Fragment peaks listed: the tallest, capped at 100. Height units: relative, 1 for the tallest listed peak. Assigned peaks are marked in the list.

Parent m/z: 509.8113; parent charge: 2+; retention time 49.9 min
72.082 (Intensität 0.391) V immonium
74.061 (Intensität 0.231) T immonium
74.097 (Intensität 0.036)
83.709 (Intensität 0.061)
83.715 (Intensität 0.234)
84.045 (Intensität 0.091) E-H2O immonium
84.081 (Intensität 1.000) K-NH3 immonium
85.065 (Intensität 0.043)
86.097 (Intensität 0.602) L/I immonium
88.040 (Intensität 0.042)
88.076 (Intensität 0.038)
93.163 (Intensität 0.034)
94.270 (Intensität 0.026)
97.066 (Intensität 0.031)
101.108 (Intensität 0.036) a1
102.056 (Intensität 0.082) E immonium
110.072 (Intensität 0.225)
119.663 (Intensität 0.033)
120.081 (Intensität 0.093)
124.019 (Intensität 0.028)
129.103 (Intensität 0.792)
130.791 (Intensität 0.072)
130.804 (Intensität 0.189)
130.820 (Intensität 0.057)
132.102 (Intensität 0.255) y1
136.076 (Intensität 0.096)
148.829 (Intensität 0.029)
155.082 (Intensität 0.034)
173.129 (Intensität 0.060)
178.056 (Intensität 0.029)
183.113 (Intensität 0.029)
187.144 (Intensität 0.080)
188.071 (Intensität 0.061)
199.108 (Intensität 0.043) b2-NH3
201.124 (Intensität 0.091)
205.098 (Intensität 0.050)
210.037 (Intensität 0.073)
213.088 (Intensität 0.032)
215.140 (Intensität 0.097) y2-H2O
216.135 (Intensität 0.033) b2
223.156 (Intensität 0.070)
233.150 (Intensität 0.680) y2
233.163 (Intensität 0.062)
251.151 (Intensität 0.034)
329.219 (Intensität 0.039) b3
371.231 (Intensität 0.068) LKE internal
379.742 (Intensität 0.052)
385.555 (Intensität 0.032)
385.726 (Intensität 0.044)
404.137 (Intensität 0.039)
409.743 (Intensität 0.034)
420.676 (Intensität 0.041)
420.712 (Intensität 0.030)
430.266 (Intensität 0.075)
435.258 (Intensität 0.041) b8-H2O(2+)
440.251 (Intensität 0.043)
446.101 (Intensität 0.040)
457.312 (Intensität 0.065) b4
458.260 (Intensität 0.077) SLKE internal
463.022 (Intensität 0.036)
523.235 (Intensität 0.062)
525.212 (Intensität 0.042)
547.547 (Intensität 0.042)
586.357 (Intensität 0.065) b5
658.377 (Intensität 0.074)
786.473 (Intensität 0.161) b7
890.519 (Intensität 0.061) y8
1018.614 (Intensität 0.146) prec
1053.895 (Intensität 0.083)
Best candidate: KSLKETVTL
Reliability: 99%
Monoisotopic mass: 1017.6070 Da
Intensity explained: 54%
Backbone bonds with an ion: 7 of 8
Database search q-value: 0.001
Taxon: Homo sapiens
Precursor neutral mass: 1017.608 Da
Residues the ladder does not order: T6-V7

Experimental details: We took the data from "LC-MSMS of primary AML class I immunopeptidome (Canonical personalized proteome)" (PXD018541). organism=Homo sapiens. About 98 million thawed leukemic blasts were snap-frozen. MHC class I peptides were immunopurified and analysed by label-free LC-MS/MS on a Q Exactive HF, mostly in two technical replicates per sample. Conditions of this sample: material: leukemic blasts; clinical group: acute myeloid leukemia; extract: MHC class I peptides. Enzyme field: none; sample not digested. The spectra were recorded on Q Exactive HF.